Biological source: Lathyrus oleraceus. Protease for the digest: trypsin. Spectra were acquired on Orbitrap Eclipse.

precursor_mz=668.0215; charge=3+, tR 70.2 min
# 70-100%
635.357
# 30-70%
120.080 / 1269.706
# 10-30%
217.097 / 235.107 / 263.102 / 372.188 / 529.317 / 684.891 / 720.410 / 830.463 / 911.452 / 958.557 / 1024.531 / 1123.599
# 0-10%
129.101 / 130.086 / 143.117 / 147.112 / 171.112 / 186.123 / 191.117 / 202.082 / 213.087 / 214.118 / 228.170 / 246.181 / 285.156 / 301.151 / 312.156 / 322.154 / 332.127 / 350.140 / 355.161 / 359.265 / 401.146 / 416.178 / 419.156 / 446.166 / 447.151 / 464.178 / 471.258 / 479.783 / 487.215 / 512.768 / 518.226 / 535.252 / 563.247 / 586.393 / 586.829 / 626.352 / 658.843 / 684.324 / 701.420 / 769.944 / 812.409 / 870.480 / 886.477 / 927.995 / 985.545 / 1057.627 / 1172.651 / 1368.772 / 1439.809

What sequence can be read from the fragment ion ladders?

The neutral mass of the precursor (m/z 668.0215, 3+) is 2001.043 Da.

y ladder (C-terminus first), start = water + proton (19.018):
y1 147.112: +128.094 = K
y2 246.181: +99.069 = V
y3 359.265: +113.084 = L/I
y5 586.393: +227.128 = a gap that may be A + R, or L/I + N, or Q + V (this step gives no order)
y6 701.420: +115.027 = D
y7 830.463: +129.043 = E
y8 958.557: +128.094 = K
y9 1057.627: +99.070 = V
y10 1172.651: +115.024 = D
y11 1269.706: +97.055 = P
y12 1368.772: +99.066 = V
y13 1439.809: +71.037 = A
Beyond the last y ion, up to the whole peptide (MH+): 562.24 = unidentified residues

b ladder (N-terminus first), start = proton (1.007):
b2 263.102: +262.095 = a gap that may be D + F, or M + M (this step gives no order)
b4 464.178: +201.076 = a gap that may be N + S (this step gives no order)
b5 563.247: +99.069 = V

Putting the steps together: [gap 262.095][gap 201.076]VAVPDVKED[gap 227.128]LVK. This is not a full sequence. Leu and Ile weigh the same, so both are written L.

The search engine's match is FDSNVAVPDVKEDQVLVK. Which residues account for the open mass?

FD accounts for the 262.095 gap (calc. 262.095).
SN accounts for the 201.076 gap (calc. 201.075).
QV accounts for the 227.128 gap (calc. 227.127).
Whole peptide: calculated 2001.042 Da, measured 2001.043.

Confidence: 0.99
Peak annotations:
m/z 147.11: y1
m/z 246.18: y2
m/z 359.27: y3
m/z 586.39: y5
m/z 701.42: y6
m/z 830.46: y7
m/z 958.56: y8
m/z 479.78: y8 2+
m/z 1057.63: y9
m/z 529.32: y9 2+
m/z 1172.65: y10
m/z 586.83: y10 2+
m/z 1269.71: y11
m/z 635.36: y11 2+
m/z 1368.77: y12
m/z 684.89: y12 2+
m/z 1439.81: y13
m/z 720.41: y13 2+
m/z 769.94: y14 2+
m/z 870.48: y16 2+
m/z 928.00: y17 2+
m/z 263.10: b2
m/z 464.18: b4
m/z 563.25: b5
m/z 129.10: y1-H2O
m/z 130.09: y1-NH3
m/z 228.17: y2-H2O
m/z 626.35: y11-H2O 2+
m/z 332.13: b3-H2O
m/z 446.17: b4-H2O
m/z 447.15: b4-NH3
m/z 235.11: a2
m/z 535.25: a5
m/z 143.12: internal VA-CO
m/z 171.11: internal VA
m/z 186.12: internal NV-CO
m/z 202.08: internal SN
m/z 213.09: internal PD
m/z 214.12: internal NV
m/z 285.16: internal NVA
m/z 301.15: internal SNV
m/z 312.16: internal VPD
m/z 372.19: internal SNVA
m/z 416.18: internal DSNV
m/z 684.32: internal PDVKED
m/z 120.08: imm(F)